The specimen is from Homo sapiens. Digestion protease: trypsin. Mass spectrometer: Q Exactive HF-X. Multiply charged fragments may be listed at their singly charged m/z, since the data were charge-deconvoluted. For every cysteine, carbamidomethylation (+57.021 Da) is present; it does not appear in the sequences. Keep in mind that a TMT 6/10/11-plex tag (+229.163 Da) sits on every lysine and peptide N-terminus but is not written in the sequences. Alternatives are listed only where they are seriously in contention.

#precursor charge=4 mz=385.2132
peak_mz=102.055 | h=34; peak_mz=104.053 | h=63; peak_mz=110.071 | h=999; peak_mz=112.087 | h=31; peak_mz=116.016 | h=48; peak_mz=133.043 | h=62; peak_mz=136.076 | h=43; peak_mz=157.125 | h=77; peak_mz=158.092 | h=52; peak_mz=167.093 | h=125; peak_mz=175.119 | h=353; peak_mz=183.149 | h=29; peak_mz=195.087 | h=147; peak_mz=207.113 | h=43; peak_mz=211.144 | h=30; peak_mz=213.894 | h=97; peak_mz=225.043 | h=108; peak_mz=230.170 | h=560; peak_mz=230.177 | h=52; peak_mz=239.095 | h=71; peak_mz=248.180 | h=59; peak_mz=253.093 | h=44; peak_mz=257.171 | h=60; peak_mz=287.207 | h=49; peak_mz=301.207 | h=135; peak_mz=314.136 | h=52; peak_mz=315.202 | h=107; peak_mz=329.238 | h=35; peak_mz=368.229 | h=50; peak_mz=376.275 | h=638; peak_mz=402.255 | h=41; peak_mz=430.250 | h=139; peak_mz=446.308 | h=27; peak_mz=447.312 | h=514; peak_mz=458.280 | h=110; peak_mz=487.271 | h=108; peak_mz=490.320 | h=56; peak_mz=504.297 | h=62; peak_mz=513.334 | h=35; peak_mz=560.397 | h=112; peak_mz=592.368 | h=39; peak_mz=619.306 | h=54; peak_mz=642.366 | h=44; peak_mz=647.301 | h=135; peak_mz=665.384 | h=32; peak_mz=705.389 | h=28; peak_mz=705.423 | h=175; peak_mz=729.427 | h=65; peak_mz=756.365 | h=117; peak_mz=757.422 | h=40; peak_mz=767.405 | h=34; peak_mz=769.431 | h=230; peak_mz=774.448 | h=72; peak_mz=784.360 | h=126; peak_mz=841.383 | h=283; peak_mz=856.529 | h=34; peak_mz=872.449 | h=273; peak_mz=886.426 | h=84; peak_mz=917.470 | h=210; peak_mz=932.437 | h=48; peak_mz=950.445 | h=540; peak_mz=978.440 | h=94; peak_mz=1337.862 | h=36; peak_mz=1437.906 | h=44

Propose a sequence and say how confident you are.
AEGCHGHLAK (0.99)

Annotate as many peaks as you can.
imm. E at 102.06; imm. H at 110.07; imm. C(cam) at 133.04; int(HG-CO) at 167.09; int(HG) at 195.09; cleaved tag at 230.17; b1 at 301.21; y1 at 376.28; a2 at 402.26; b2 at 430.25; y2 at 447.31; b3 at 487.27; y3 at 560.40; a4 at 619.31; b4 at 647.30; a5 at 756.37; b5 at 784.36; b6 at 841.38; a7 at 950.45; b7 at 978.44

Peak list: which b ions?
b1, b2, b3, b4, b5, b6 and b7.

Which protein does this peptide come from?
Electron transfer flavoprotein-ubiquinone oxidoreductase, mitochondrial (ETFDH, Q16134), residues 245 to 254.

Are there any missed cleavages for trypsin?
No, none.